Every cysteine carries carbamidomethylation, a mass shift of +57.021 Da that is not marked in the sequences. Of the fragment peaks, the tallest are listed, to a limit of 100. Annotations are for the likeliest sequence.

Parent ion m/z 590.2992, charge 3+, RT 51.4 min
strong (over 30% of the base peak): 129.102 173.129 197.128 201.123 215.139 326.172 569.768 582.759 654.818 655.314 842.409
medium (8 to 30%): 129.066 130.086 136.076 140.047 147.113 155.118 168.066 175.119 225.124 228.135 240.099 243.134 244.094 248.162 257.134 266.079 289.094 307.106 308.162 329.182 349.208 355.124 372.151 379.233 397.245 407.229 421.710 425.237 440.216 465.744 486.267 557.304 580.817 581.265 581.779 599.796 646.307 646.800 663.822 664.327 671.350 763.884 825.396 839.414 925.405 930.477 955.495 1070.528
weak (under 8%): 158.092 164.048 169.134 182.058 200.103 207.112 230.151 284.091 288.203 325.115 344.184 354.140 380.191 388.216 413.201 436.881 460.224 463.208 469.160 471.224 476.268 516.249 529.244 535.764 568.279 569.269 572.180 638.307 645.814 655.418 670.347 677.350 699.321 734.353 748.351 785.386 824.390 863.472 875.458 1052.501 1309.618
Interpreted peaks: 147.113 y1 +K, 248.162 y2 +T, 349.208 y3 +T, 486.267 y4 +H, 557.304 y5 +A, 671.350 y6 +N, 785.386 y7 +N, 842.409 y8 +G, 421.710 y8^2, 955.495 y9 +I, 1070.528 y10 +D, 535.764 y10^2, 599.796 y11^2 +Q, 663.822 y12^2 +Q, 763.884 y14^2 +TV, 243.134 b2 +EI, 344.184 b3 +T, 129.102 y1-H2O, 130.086 y1-NH3, 230.151 y2-H2O, 824.390 y8-H2O, 825.396 y8-NH3, 413.201 y8-NH3^2, 1052.501 y10-H2O, 1309.618 y12-NH3, 654.818 y12-H2O^2, 655.314 y12-NH3^2, 225.124 b2-H2O, 326.172 b3-H2O, 425.237 b4-H2O, 215.139 a2, 329.182 internal TVQ, 372.151 internal QQD, 664.327 y12^2 13C
Peptide call: EITVQQDIGNNAHTTK (secure)
Molecular formula: C73H121N23O28; Theoretical neutral mass: 1767.8751 Da; Backbone bonds with an ion: 14 of 15; Organism: Nematostella vectensis; Precursor neutral mass: 1767.876 Da; Residues the ladder does not order: E1-I2

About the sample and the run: In terms of species, the sample is from Nematostella vectensis. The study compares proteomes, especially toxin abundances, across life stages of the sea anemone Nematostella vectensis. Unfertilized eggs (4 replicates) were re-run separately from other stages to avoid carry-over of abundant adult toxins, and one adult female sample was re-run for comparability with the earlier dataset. Proteolytic enzyme: trypsin. Fragmentation: HCD; instrument: Q Exactive.